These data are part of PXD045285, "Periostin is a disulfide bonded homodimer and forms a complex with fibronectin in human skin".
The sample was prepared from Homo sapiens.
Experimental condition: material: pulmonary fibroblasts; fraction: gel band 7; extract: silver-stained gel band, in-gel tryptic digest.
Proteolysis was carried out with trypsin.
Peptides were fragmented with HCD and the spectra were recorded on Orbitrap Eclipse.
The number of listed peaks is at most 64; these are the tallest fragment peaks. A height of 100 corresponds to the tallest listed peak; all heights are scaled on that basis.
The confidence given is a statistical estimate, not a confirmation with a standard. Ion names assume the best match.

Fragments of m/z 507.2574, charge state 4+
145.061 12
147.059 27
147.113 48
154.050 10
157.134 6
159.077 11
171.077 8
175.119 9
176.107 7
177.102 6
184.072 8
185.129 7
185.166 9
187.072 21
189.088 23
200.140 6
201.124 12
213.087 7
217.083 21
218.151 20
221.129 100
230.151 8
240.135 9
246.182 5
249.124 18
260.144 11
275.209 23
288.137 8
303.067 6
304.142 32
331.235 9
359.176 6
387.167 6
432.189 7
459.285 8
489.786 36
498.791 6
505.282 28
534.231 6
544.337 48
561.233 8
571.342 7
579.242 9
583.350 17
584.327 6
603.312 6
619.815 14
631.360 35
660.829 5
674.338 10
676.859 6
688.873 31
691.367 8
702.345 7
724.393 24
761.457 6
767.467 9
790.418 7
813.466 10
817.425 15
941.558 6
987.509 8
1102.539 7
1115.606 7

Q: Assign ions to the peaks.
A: y1 (147.113) | y2 (275.209) | y6 (761.457) | y7++ (459.285) | y9++ (544.337) | y10++ (631.360) | y11++ (688.873) | y12++ (724.393) | y14++ (817.425) | b2 (249.124) | b6 (579.242) | b3-H2O (288.137) | b5-H2O (432.189) | b6-H2O (561.233) | a2 (221.129) | int GS (145.061) | int GE-CO (159.077) | int GE (187.072)

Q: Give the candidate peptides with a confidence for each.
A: TFGSGEADC(+71.04)GLRPLFEKK - high

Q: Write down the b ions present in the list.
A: b2 and b6.

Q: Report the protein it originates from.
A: Prothrombin (F2, P00734), residues 328 to 345.